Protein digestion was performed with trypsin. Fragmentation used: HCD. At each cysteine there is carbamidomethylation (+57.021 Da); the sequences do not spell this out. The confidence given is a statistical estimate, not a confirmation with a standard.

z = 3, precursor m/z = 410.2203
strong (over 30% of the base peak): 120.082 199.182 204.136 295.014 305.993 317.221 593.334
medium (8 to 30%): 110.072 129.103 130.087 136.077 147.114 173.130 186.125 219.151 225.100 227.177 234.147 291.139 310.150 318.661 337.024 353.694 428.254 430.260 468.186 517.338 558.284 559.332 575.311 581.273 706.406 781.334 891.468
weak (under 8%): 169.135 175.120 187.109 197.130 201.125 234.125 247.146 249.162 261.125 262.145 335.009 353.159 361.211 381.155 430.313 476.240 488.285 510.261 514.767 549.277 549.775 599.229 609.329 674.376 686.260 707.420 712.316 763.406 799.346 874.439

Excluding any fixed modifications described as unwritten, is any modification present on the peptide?
No, none to report.

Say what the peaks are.
y1 +K = 147.114, y2 +G = 204.136, y3 +L = 317.221, y5 +SL = 517.338, y7 +DM = 763.406, y8 +Q = 891.468, y9++ +H = 514.767, y10++ +S = 558.284, b2 +IS = 201.125, b5 +HQD = 581.273, b5++ = 291.139, b6 +M = 712.316, b7 +S = 799.346, y1-H2O = 129.103, y1-NH3 = 130.087, y2-H2O = 186.125, y2-NH3 = 187.109, y8-NH3 = 874.439, y10-H2O++ = 549.277, y10-NH3++ = 549.775, b7-H2O = 781.334, a2 = 173.130, int(SHQ) = 353.159, int(HQD) = 381.155, int(SHQD) = 468.186, Imm-H = 110.072

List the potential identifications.
ISHQDMSLLGK, probability 99%

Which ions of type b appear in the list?
b2, b5, b6 and b7.

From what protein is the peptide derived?
Interleukin-20 receptor subunit alpha (IL20RA, Q9UHF4), residues 322 to 332.

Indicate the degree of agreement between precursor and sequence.
By calculation the m/z is 410.2167, which means an error of +8.9 ppm.